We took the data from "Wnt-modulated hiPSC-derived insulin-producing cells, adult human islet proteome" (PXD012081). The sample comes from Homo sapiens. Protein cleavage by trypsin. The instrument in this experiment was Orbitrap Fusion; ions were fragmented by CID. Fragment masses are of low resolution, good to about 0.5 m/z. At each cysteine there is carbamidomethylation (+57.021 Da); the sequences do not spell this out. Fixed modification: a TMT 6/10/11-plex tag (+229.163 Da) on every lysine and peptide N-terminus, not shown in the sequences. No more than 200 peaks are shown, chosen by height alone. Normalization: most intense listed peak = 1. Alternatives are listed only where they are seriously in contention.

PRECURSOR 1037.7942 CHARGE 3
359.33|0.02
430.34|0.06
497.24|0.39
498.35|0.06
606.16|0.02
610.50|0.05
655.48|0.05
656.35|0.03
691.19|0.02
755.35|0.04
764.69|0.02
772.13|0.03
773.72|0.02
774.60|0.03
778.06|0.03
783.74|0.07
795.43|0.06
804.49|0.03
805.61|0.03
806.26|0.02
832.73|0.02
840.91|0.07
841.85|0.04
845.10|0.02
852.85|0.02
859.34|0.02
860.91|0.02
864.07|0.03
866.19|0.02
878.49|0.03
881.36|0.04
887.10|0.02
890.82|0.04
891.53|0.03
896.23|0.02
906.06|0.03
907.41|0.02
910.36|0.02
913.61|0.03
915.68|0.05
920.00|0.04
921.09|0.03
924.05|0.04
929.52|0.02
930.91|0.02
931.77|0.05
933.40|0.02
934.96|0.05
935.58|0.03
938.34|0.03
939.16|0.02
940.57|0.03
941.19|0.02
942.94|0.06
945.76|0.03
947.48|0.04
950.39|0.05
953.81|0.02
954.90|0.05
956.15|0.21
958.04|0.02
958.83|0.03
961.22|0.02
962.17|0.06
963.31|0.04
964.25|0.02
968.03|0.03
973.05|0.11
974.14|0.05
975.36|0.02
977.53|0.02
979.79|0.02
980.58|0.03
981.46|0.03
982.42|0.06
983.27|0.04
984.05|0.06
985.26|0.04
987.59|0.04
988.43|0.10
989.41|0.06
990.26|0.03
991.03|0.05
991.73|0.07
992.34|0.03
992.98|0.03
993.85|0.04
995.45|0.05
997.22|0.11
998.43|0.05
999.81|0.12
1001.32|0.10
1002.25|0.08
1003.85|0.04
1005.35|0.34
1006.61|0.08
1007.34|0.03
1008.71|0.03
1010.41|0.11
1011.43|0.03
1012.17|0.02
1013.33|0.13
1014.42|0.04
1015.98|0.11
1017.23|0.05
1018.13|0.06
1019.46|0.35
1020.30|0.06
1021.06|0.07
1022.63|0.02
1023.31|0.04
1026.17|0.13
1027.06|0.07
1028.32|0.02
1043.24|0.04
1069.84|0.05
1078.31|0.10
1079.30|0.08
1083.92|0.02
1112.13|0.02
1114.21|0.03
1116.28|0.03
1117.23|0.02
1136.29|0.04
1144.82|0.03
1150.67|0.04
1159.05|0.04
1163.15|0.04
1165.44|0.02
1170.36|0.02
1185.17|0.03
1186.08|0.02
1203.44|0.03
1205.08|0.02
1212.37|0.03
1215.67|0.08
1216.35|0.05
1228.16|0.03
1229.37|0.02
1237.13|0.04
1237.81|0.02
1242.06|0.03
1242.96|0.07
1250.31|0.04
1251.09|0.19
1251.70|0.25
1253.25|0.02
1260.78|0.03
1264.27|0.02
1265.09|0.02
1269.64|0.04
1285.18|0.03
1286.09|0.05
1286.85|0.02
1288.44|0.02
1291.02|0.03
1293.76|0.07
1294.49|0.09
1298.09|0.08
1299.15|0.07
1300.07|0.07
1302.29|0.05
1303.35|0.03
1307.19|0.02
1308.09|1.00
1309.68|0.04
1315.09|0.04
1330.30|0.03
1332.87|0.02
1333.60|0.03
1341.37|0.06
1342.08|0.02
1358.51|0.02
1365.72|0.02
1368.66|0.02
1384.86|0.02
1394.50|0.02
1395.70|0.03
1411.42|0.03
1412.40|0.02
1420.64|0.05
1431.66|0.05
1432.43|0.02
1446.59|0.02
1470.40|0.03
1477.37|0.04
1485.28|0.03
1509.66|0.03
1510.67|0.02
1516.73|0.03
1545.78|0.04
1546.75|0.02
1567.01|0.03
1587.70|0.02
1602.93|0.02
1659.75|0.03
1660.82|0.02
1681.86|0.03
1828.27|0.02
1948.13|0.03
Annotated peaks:
- y5, 497.24
- y5+i, 498.35
- b7, 956.15
- y10, 1026.17
- y10+i, 1027.06
- y20^2, 1078.31
- b8, 1116.28
- b8+i, 1117.23
- b9, 1203.44
- b21^2, 1251.70
- b10, 1302.29
- b10+i, 1303.35
- b22^2, 1308.09
What it could be:
1) EAPGAWDCSVENGGCEHACNAIPGAPR: 99%
Theoretical neutral mass: 3110.3596 Da; Mass error: +0.4 ppm; Matched intensity: 23%; Protein match: Thrombomodulin (THBD, P07204); Residues: 238-264; Taxon: Homo sapiens; Stretches of unproven order: E1-D7, E11-H17, A18-A21, P23-R27